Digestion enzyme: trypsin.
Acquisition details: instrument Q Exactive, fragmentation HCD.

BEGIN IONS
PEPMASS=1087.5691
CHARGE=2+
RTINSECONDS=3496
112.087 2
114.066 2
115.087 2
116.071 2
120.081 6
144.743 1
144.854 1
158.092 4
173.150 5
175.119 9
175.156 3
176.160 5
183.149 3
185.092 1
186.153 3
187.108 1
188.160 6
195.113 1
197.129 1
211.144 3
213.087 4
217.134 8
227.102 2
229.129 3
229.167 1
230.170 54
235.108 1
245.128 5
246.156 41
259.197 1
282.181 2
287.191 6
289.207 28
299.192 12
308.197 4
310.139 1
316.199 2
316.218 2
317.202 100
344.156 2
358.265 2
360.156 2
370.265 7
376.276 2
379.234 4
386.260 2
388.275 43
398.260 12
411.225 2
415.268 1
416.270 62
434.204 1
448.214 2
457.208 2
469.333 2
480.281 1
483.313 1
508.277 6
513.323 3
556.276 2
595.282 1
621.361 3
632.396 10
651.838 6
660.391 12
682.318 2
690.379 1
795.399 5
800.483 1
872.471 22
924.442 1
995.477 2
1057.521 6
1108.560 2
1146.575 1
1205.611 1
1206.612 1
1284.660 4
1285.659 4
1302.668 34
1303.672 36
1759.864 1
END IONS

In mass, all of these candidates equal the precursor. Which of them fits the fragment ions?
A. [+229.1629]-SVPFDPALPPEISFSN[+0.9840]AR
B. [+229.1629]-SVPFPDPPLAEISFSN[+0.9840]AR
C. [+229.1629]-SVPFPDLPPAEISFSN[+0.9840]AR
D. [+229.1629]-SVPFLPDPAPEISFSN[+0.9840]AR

It is B, [+229.1629]-SVPFPDPPLAEISFSN[+0.9840]AR. Matched fragment ions of the b and y series: 14 for A, 17 for B, 15 for C and 11 for D.

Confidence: 0.99
Fragment annotation:
b1: 317.202
b2: 416.270
tag ion: 230.170
a2: 388.275
y2: 246.156
y12 13C: 1303.672
y12: 1302.668
a1: 289.207
b6: 872.471
b4: 660.391
b2-H2O: 398.260
a4: 632.396
y1: 175.119
internal-PF-CO: 217.134
y12(2+): 651.838
internal-PPLAE: 508.277
immonium F: 120.081
internal-PF: 245.128
y7: 795.399
internal-PPLA: 379.234
internal-PPL: 308.197
y12-H2O 13C: 1285.659
y12-H2O: 1284.660
internal-PD: 213.087
y1-NH3: 158.092
y2-NH3: 229.129
b3: 513.323
internal-PL-CO: 183.149
internal-PPLAEI: 621.361
internal-PL: 211.144
y9: 995.477
y6: 682.318
internal-PFPD: 457.208
internal-PLA: 282.181
internal-FPD: 360.156
y10: 1108.560
y3-NH3: 344.156
y4: 448.214
internal-PLAE: 411.225
immonium R-NH3: 112.087
internal-VP: 197.129
internal-PD-CO: 185.092
y11 13C: 1206.612
internal-SF: 235.108
internal-PP: 195.113
y8: 924.442
y5: 595.282
y11: 1205.611
internal-PDP: 310.139